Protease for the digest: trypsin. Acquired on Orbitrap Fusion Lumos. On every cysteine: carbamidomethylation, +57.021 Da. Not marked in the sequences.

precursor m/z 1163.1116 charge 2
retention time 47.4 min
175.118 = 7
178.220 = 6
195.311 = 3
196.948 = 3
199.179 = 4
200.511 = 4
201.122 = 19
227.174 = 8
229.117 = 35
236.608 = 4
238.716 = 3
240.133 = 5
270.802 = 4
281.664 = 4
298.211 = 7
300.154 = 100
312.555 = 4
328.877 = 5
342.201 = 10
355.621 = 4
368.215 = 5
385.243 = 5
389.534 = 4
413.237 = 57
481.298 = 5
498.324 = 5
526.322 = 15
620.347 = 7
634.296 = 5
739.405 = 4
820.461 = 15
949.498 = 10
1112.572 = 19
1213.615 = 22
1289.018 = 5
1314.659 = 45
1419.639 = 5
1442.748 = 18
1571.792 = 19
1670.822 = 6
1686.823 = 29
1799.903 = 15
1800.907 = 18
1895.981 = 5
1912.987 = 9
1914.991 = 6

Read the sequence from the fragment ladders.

A neutral mass of 2324.209 Da follows from the precursor at m/z 1163.1116 with charge 2+.

Start at 19.018 (water plus a proton) and follow the y series from the C-terminus:
y1 175.118: +156.100 = R
y? 620.347: +445.229 = a gap, not read here
y? 820.461: +200.114 = a gap, perhaps L/I + S, or T + V
y? 949.498: +129.037 = E
y? 1112.572: +163.074 = Y
y? 1213.615: +101.043 = T
y? 1314.659: +101.044 = T
y? 1442.748: +128.089 = K
y? 1571.792: +129.044 = E
y? 1686.823: +115.031 = D
y? 1799.903: +113.080 = L/I
y? 1912.987: +113.084 = L/I
Remainder from the last y ion to MH+: 412.23 = a gap, not read here

b series, N-terminal end first, starting from the mass of a proton (1.007):
b2 229.117: +228.110 = a gap, perhaps D + L/I, or E + V, or M + P
b3 300.154: +71.037 = A
b4 413.237: +113.083 = L/I
b5 526.322: +113.085 = L/I

Partial sequence: (228.110 Da)ALLLDEKTTYE(200.114 Da)(445.229 Da)R. L is written for L/I.

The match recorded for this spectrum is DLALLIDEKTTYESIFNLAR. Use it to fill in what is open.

228.110 = DL (calculated 228.111)
200.114 = SI (calculated 200.116)
445.229 = FNLA (calculated 445.233)
Calculated mass 2324.226 Da; observed 2324.209 Da.

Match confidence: near certain
Matched peaks:
ion	m/z
b3	300.15
b4	413.24
y11	1314.66
b2	229.12
y14	1686.82
y10	1213.62
y13	1571.79
y9	1112.57
a2	201.12
y15 iso1	1800.91
y12	1442.75
b5	526.32
y15	1799.90
y7	820.46
int LID	342.20
y8	949.50
y16	1912.99
int LL	227.17
y5	620.35
int LAL	298.21
y1	175.12
a4	385.24
a5	498.32
y16-NH3	1895.98
int LL-CO	199.18